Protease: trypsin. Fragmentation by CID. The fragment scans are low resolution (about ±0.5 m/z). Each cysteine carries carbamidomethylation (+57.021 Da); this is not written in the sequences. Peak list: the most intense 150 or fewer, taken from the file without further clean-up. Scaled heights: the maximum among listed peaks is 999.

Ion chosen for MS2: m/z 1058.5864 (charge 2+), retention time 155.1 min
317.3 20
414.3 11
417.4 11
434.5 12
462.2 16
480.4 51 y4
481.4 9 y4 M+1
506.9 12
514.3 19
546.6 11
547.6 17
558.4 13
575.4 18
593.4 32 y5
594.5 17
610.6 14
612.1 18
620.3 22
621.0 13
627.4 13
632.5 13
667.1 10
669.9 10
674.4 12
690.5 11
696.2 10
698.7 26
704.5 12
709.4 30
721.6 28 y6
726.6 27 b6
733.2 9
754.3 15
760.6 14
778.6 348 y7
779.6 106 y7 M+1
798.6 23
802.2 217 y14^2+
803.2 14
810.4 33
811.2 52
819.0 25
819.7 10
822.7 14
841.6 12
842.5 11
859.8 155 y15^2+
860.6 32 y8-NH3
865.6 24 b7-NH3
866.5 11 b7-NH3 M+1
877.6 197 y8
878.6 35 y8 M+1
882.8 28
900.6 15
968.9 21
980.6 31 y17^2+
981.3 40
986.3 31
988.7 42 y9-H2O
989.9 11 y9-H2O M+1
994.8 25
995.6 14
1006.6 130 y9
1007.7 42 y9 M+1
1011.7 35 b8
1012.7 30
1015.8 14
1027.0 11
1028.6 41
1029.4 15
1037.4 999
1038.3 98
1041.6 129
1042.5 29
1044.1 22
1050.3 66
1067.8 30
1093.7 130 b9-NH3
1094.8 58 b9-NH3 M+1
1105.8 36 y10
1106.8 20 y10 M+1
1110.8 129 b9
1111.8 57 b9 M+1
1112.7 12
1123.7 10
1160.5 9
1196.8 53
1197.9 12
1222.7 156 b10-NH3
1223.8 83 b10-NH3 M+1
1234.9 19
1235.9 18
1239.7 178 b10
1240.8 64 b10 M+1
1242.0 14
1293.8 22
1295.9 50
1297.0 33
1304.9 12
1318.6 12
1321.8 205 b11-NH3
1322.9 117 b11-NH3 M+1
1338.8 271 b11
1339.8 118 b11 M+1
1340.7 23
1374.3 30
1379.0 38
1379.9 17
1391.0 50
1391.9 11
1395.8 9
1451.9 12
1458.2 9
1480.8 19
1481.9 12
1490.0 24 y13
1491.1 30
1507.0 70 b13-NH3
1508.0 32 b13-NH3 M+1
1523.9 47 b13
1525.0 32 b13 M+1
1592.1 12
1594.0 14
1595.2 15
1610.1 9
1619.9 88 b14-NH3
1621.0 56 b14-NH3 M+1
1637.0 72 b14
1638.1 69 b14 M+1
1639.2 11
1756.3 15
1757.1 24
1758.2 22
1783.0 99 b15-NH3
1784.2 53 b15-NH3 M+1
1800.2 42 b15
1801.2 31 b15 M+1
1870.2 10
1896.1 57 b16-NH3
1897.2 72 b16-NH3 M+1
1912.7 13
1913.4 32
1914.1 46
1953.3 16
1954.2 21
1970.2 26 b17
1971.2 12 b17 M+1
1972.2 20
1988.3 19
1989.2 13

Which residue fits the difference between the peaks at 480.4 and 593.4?
They sit 113.0 apart, and that matches leucine or isoleucine (L/I) (residue mass 113.1).

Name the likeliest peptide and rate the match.
[Carbamyl]-IIEDLVREVEVGQLYLGK 90%

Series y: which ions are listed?
y4, y5, y6, y7, y8, y9, y10, y13, y14, y15 and y17.

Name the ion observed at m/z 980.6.
Peak m/z 980.6 -> y17^2+: the last 17 residues (IEDLVREVEVGQLYLGK), charge 2+.

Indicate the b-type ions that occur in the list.
b6, b8, b9, b10, b11, b13, b14, b15 and b17.